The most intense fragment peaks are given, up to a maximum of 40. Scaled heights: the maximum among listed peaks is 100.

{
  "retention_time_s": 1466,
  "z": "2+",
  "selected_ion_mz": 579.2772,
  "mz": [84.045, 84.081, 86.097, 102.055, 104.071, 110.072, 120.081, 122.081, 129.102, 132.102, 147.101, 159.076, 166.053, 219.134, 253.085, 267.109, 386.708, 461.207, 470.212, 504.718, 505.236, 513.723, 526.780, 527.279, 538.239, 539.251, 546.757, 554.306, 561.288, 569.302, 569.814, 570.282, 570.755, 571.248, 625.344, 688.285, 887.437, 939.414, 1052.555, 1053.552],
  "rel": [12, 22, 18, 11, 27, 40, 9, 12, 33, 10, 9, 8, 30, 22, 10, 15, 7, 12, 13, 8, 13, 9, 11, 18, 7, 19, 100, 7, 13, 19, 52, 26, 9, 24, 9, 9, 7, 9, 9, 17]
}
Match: HEKDQETASL (confidence 0.90)
Mods: none | Molecular formula: C47H76N14O20 | Theoretical neutral mass: 1156.5360 Da | Error: +3.3 ppm | Cleavages seen: 3 of 9 | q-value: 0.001 | From protein: RNA-binding protein 41 (RBM41, Q96IZ5) | Position in protein: 76-85 | Observed mass: 1156.540 Da | Stretches of unproven order: H1-E2, K3-A8
Assignments: Imm-E-H2O (84.045), Imm-K-NH3 (84.081), Imm-L/I (86.097), Imm-E (102.055), Imm-H (110.072), y(1) (132.102), y(2) (219.134), b(2) (267.109), b(8)-H2O(2+) (461.207), b(8)(2+) (470.212), b(9)-H2O(2+) (504.718), b(9)(2+) (513.723), b(8) (939.414)

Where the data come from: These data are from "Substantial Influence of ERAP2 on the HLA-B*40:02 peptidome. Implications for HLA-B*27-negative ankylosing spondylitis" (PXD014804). Species of origin: Homo sapiens. Experimental condition: strain: HMy2.C1R transfected with HLA-B*40:02; material: B lymphoblastoid cells; extract: HLA class I-bound peptides (W6/32 immunoaffinity, acid elution). The experiment did not involve protease digestion of the sample. Instrument: Q Exactive, HCD.